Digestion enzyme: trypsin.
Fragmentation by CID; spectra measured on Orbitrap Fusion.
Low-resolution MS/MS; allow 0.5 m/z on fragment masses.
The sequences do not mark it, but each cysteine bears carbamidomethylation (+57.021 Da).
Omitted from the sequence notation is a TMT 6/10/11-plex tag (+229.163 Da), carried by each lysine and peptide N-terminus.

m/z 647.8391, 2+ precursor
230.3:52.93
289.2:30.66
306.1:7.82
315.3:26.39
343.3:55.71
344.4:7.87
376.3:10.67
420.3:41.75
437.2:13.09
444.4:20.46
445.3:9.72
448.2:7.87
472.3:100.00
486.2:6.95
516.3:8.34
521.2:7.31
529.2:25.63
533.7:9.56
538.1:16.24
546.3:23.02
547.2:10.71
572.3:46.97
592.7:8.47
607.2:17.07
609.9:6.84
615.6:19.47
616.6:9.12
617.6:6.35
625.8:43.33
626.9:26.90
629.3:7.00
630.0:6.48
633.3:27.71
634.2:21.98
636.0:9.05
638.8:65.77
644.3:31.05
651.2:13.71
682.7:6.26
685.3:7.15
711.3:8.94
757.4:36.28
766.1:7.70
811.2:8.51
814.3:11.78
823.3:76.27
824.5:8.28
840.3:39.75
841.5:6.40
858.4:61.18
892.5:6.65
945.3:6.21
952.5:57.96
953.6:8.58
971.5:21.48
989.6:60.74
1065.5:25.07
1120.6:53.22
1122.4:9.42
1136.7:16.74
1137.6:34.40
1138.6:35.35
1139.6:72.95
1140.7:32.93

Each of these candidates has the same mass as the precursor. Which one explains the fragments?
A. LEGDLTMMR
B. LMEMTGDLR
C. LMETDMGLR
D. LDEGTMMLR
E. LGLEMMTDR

Candidate A: LEGDLTMMR. Matched b and y ion counts: 15 for A, 5 for B, 3 for C, 5 for D and 4 for E.

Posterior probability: 99%
Matched peaks:
306.1 y_2
315.3 a_1
343.3 b_1
437.2 y_3
444.4 a_2
472.3 b_2
521.2 y_4-NH3
529.2 b_3
538.1 y_4
633.3 y_5-H2O
638.8 p-H2O++
644.3 b_4
651.2 y_5
757.4 b_5
823.3 y_7
824.5 y_7 13C
858.4 b_6
952.5 y_8
953.6 y_8 13C
971.5 b_7-H2O
989.6 b_7
1120.6 b_8